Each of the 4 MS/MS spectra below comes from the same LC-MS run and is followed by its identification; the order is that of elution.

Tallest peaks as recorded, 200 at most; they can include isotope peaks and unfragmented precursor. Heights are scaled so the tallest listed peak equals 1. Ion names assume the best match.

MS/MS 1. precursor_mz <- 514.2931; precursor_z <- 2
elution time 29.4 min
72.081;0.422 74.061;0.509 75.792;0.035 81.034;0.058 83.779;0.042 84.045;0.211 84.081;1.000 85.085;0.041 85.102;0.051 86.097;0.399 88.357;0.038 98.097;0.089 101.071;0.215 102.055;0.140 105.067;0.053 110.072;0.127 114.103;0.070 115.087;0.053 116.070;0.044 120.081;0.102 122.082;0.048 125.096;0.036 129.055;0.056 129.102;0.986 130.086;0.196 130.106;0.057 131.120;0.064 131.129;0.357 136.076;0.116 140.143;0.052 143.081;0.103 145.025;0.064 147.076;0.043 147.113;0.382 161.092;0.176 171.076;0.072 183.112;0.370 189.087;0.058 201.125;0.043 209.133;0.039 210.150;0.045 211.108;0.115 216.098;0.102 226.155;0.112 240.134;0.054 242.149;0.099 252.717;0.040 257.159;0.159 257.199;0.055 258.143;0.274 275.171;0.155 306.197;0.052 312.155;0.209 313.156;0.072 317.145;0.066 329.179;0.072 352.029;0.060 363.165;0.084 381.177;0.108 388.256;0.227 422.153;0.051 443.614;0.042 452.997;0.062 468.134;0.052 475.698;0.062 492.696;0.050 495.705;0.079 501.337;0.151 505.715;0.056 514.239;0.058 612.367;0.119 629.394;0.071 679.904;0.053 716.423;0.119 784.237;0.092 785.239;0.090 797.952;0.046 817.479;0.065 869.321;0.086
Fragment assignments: 84.08 K-NH3 immonium, 129.10 y_1-H2O, 74.06 T immonium, 72.08 V immonium, 86.10 L/I immonium, 147.11 y_1, 183.11 a_2, 258.14 y_2-NH3, 388.26 y_3, 101.07 Q immonium, 84.05 a_1, 312.16 b_3, 130.09 y_1-NH3, 257.16 y_2-H2O, 275.17 y_2, 501.34 y_4, 716.42 y_6, 612.37 y_5-NH3, 211.11 b_2, 381.18 b_4-H2O, 313.16 b_3 iso1, 329.18 internal SQI, 629.39 y_5, 317.15 internal TSQ, 817.48 y_7, 130.11 y_1-H2O iso1, 85.09 K-NH3 immonium iso1
Peptide call: [-17.0265]-QVTSQILQK - 99%
Calculated monoisotopic mass: 1026.5710 Da; Measured neutral mass: 1026.572 Da

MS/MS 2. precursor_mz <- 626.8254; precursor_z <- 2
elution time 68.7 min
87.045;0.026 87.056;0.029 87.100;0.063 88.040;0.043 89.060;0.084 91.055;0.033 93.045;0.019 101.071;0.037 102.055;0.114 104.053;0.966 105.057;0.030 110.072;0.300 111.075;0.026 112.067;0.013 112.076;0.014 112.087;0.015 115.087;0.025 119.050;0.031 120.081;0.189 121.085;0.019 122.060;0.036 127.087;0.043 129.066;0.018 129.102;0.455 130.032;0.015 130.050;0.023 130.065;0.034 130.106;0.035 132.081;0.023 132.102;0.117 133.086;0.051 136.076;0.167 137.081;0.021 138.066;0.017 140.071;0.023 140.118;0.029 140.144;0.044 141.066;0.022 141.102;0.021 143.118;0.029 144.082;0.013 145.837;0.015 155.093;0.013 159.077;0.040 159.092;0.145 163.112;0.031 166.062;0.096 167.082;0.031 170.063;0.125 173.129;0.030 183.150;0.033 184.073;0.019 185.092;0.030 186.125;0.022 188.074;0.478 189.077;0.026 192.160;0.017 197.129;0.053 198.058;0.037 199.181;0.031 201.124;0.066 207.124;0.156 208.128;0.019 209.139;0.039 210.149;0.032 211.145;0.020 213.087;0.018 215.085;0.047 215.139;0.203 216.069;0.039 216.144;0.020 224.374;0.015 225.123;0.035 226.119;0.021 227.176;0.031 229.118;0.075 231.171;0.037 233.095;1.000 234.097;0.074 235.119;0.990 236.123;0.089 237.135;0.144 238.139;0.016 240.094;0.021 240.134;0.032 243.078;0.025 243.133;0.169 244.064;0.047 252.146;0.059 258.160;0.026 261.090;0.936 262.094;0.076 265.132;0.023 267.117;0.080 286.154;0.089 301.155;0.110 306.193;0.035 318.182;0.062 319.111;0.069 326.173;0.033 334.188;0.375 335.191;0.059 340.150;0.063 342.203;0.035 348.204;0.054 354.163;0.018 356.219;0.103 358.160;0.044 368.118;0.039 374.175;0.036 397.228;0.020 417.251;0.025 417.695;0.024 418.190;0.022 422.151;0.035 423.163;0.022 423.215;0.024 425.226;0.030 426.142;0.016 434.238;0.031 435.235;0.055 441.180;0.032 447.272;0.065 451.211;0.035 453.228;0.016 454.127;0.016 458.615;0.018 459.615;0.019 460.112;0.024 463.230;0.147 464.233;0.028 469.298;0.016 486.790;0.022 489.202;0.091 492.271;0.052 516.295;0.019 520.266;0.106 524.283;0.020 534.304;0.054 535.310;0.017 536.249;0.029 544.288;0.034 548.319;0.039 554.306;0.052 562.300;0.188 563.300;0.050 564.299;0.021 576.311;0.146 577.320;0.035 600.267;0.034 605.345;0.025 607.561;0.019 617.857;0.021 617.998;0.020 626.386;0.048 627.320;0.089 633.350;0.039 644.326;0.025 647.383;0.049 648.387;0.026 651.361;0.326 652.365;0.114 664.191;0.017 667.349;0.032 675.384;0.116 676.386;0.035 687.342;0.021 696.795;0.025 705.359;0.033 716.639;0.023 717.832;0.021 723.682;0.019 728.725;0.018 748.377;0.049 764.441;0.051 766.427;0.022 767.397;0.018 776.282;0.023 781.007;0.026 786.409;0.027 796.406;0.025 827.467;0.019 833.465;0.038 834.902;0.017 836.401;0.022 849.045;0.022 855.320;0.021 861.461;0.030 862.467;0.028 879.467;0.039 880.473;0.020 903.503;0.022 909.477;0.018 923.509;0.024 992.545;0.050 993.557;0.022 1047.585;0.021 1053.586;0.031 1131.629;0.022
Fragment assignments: 233.10 a_2, 104.05 M immonium, 261.09 b_2, 334.19 internal PHV, 651.36 y_5, 110.07 H immonium, 463.23 internal DIPH, 159.09 W immonium, 132.10 y_1, 102.06 E immonium, 652.37 y_5 iso1, 520.27 internal PHVW, 489.20 b_4, 262.09 b_2 iso1, 234.10 a_2 iso1, 447.27 internal IPHV, 340.15 internal EID-H2O, 318.18 y_2, 335.19 internal PHV iso1, 348.20 internal IPH, 554.31 y_4, 764.44 y_6, 992.55 y_8, 358.16 internal EID, 88.04 D immonium, 879.47 y_7, 374.18 b_3, 342.20 internal IDI, 326.17 internal DIP, 105.06 M immonium iso1, 861.46 y_7-H2O, 464.23 internal DIPH iso1, 862.47 y_7-H2O iso1, 111.08 H immonium iso1, 417.25 y_3, 243.08 b_2-H2O, 423.22 internal HVW, 993.56 y_8 iso1, 836.40 b_7, 880.47 y_7 iso1
Peptide call: MEIDIPHVWL - 95%
Calculated monoisotopic mass: 1251.6322 Da; Measured neutral mass: 1251.636 Da

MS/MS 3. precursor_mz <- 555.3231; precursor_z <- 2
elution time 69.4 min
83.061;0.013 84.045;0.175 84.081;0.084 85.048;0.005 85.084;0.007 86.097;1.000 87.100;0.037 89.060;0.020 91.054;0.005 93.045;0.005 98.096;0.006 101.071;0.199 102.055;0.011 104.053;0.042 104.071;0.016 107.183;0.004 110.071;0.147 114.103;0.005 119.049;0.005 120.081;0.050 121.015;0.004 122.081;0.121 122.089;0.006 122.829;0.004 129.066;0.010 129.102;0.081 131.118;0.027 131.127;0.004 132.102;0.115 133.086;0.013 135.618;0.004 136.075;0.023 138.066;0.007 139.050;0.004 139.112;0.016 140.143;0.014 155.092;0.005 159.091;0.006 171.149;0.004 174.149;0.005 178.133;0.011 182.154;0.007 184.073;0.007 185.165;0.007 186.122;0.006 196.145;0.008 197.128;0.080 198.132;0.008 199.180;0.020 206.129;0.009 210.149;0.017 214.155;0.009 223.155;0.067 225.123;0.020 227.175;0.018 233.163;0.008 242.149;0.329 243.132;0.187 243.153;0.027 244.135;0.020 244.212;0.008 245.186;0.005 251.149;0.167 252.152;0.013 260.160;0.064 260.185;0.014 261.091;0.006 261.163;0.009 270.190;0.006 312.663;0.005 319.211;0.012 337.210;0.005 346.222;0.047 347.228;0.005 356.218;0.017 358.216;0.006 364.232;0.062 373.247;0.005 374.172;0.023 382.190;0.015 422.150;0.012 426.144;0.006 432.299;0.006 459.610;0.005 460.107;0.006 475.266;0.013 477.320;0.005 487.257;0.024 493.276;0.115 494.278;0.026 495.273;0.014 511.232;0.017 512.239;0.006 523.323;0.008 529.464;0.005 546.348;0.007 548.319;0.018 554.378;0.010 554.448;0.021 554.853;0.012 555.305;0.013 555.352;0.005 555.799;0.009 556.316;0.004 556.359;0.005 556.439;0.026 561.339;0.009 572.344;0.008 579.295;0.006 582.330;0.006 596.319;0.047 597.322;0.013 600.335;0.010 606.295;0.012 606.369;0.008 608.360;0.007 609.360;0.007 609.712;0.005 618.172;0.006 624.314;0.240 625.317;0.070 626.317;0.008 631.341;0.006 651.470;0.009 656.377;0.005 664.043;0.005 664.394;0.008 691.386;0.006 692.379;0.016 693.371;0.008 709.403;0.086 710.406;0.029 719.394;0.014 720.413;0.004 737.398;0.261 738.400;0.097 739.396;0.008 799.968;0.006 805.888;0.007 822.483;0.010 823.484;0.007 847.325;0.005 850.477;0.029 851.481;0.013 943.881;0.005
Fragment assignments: 86.10 L/I immonium, 242.15 y_2-H2O, 737.40 b_6, 624.31 b_5, 101.07 Q immonium, 243.13 y_2-NH3, 84.05 E-H2O immonium, 251.15 b_2, 110.07 H immonium, 132.10 y_1, 493.28 b_4, 738.40 b_6 iso1, 709.40 a_6, 625.32 b_5 iso1, 223.16 a_2, 260.16 y_2, 364.23 b_3, 346.22 b_3-H2O, 596.32 a_5, 104.05 M immonium, 87.10 L/I immonium iso1, 710.41 a_6 iso1, 850.48 b_7, 243.15 y_2-H2O iso1, 494.28 b_4 iso1, 487.26 internal LLEM, 374.17 internal LEM, 244.14 y_2-NH3 iso1, 199.18 internal LL-CO, 227.18 internal LL, 356.22 y_3-NH3, 719.39 b_6-H2O, 597.32 a_5 iso1, 475.27 b_4-H2O, 252.15 b_2 iso1, 851.48 b_7 iso1, 102.06 E immonium, 822.48 a_7, 600.34 y_5-NH3, 261.16 y_2 iso1, 626.32 b_5 iso2, 823.48 a_7 iso1, 358.22 internal MLI, 261.09 internal EM, 347.23 b_3-H2O iso1, 312.66 b_5(2+), 85.05 E-H2O immonium iso1, 373.25 y_3
Peptide call: HLLEMLIQL - 98%
Calculated monoisotopic mass: 1108.6315 Da; Measured neutral mass: 1108.632 Da

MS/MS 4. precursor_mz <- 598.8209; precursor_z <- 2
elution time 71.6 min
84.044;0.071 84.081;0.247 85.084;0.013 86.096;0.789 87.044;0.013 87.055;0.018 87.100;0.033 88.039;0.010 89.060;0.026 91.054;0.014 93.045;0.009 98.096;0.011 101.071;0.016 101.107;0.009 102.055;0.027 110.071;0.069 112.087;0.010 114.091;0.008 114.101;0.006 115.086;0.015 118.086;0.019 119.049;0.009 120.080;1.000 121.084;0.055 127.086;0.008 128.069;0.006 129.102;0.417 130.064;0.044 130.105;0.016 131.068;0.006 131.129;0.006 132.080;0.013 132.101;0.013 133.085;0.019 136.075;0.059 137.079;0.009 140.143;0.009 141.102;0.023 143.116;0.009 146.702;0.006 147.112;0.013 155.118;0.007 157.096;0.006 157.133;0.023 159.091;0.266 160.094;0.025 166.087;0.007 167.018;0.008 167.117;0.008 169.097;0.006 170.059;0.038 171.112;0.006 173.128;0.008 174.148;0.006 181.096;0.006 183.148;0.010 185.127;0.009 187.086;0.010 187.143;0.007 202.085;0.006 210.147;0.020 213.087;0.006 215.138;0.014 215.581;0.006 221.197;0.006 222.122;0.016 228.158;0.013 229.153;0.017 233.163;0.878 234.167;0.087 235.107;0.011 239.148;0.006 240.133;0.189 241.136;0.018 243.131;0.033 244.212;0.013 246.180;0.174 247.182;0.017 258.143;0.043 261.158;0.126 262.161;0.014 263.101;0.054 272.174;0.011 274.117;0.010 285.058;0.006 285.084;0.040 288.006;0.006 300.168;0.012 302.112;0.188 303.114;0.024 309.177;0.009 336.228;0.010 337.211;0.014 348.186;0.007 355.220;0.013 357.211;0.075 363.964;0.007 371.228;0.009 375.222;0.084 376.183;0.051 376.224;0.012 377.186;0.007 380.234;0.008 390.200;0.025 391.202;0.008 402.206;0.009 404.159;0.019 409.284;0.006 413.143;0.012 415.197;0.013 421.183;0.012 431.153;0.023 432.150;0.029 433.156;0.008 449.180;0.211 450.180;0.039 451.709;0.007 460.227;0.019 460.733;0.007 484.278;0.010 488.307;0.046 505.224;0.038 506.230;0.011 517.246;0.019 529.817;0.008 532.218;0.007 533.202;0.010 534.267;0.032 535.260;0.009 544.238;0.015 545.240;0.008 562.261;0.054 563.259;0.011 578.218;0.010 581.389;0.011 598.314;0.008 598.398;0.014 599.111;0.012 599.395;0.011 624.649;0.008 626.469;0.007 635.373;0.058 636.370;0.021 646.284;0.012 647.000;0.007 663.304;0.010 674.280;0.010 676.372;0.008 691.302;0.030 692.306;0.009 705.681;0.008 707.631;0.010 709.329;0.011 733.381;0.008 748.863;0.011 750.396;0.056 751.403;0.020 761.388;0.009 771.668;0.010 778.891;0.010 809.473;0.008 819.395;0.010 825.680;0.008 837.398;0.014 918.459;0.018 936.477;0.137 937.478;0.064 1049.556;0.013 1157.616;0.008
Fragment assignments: 120.08 F immonium, 233.16 a_2, 86.10 L/I immonium, 159.09 W immonium, 84.08 K-NH3 immonium, 449.18 internal WDF, 240.13 internal EK-H2O, 302.11 internal WD, 246.18 y_2, 936.48 y_7, 261.16 b_2, 234.17 a_2 iso1, 375.22 y_3, 357.21 y_3-H2O, 84.04 E-H2O immonium, 937.48 y_7 iso1, 635.37 y_5, 750.40 y_6, 121.08 F immonium iso1, 562.26 b_4, 263.10 internal DF, 376.18 internal DFI, 488.31 y_4, 258.14 internal EK, 450.18 internal WDF iso1, 505.22 internal DFIE, 243.13 internal IE, 87.10 L/I immonium iso1, 534.27 a_4, 102.06 E immonium, 390.20 internal FIE, 160.09 W immonium iso1, 303.11 internal WD iso1, 751.40 y_6 iso1, 460.23 y_7-NH3(2+), 118.09 y_1, 241.14 internal EK-H2O iso1, 918.46 y_7-H2O, 229.15 y_2-NH3, 247.18 y_2 iso1, 215.14 internal IE-CO, 262.16 b_2 iso1, 85.08 K-NH3 immonium iso1, 415.20 internal IWD, 1049.56 y_8, 300.17 internal IW, 376.22 y_3 iso1, 272.17 internal IW-CO, 235.11 internal DF-CO, 709.33 b_5, 506.23 internal DFIE iso1, 563.26 b_4 iso1, 88.04 D immonium, 274.12 internal WD-CO, 371.23 internal IEK, 101.11 K immonium, 391.20 internal FIE iso1, 377.19 internal DFI iso1, 460.73 y_7-NH3(2+) iso1
Peptide call: FIWDFIEKV - 99%
Calculated monoisotopic mass: 1195.6277 Da; Measured neutral mass: 1195.627 Da

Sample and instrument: In terms of species, the sample is from Homo sapiens. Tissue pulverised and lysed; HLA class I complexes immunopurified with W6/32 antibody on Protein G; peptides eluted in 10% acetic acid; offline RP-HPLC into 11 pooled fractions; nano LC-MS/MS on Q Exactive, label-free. Sample details: material: kidney tumour tissue; clinical group: renal cell carcinoma; extract: HLA class I immunopeptides (W6/32 immunoprecipitation); fraction: 11. Protease: none. The instrument in this experiment was Q Exactive HF.